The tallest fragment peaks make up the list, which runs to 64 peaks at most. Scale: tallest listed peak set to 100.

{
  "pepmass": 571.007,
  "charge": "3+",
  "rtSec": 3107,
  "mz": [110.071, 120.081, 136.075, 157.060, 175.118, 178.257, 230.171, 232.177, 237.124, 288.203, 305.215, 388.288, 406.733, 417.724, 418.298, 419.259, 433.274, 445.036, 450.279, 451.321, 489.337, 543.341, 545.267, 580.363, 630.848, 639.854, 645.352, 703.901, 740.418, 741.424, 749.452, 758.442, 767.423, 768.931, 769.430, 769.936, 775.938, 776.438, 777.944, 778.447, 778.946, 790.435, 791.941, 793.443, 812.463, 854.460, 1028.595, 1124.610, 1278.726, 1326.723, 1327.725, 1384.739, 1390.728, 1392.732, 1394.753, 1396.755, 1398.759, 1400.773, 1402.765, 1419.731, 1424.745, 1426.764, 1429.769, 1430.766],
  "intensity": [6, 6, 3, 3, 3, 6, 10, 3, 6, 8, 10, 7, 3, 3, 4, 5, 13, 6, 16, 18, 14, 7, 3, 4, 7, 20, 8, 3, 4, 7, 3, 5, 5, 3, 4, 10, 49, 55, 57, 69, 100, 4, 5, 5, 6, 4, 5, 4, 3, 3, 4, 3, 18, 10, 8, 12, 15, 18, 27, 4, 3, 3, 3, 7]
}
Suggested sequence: none found
Neutral mass: 1709.999 Da

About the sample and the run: Sample organism: Mus musculus. The sample: material: heart. Protease: trypsin. Spectra were acquired by HCD fragmentation; the instrument was Orbitrap Fusion Lumos.